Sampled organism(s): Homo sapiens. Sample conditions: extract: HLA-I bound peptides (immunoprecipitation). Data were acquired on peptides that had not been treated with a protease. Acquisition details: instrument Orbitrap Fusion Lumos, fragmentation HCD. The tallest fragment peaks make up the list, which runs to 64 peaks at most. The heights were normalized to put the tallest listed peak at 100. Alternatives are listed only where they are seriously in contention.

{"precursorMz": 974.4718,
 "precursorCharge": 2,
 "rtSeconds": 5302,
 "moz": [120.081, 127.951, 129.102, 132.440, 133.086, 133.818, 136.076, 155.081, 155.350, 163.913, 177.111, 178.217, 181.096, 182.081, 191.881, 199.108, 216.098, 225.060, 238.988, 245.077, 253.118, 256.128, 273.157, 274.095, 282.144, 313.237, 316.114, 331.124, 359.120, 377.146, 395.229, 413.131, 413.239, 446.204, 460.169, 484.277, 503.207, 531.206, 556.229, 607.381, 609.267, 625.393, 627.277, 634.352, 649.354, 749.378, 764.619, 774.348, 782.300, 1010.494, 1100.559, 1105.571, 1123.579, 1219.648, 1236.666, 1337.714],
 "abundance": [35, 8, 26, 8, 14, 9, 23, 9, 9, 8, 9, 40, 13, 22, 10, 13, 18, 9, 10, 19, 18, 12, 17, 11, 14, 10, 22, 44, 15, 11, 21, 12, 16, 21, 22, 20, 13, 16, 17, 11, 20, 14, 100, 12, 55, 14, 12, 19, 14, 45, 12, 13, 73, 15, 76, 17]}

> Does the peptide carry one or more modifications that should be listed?
No reportable modification.

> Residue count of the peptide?
17 residues long.

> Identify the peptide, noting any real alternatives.
KSGTIFDNFLITNDEAY
Probability correct: 0.99
Next best: none close

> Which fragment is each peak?
y1 +Y (182.081) | y2 +A (253.118) | b3 +KSG (273.157) | b6 +TIF (634.352) | b7 +D (749.378) | b9 +NF (1010.494) | b10 +L (1123.579) | b11 +I (1236.666) | b12 +T (1337.714) | b2-17 (199.108) | b3-17 (256.128) | b10-18 (1105.571) | b11-17 (1219.648) | int. DEA (316.114) | int. TND (331.124) | int. NDE (359.120) | int. FDN (377.146) | int. TNDE (460.169) | imm. F (120.081) | imm. Y (136.076)

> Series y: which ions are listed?
y1 and y2.

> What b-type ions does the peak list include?
b3, b6, b7, b9, b10, b11 and b12.

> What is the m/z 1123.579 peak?
The peak at m/z 1123.579 is the ion b10, which here means the first 10 residues (KSGTIFDNFL), charge 1+.

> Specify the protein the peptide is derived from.
Calreticulin (CALR, P27797), residues 322 to 338.